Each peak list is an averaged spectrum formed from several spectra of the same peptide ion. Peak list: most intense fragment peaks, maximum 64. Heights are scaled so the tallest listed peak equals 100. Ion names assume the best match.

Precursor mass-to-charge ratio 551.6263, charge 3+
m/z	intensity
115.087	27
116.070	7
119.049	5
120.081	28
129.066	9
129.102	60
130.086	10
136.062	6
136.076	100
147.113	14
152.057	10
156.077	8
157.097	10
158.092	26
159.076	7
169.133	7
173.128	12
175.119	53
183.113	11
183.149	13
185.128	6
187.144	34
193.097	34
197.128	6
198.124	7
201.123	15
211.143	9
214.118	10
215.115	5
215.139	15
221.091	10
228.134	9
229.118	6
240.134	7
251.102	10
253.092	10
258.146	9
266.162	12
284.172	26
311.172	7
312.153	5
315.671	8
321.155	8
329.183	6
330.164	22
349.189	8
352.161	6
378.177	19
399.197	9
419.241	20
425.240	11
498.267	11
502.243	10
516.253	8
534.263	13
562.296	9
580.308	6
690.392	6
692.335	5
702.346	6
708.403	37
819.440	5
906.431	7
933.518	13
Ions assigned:
y1	147.113
y2	284.172
y3	399.197
y4	498.267
y6	708.403
y8	933.518
b2	129.066
b3	228.134
b4	329.183
y1-H2O	129.102
y1-NH3	130.086
y2-H2O	266.162
y6-H2O	690.392
y7-NH3	819.440
b4-H2O	311.172
b7-H2O	702.346
GVT-H2O internal	240.134
GVT internal	258.146
TLD-H2O internal	312.153
TLD internal	330.164
VDH internal	352.161
PIVD internal	425.240
PIVDH internal	562.296
imm(Y)	136.076
Plausible peptides:
- AGVTLDYPQPIVDHK (very high)
Mods: none; Molecular formula: C75H117N19O23; Monoisotopic mass: 1651.8570 Da

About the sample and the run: The biological source of the sample is Escherichia coli. MS2 fragmentation method: HCD.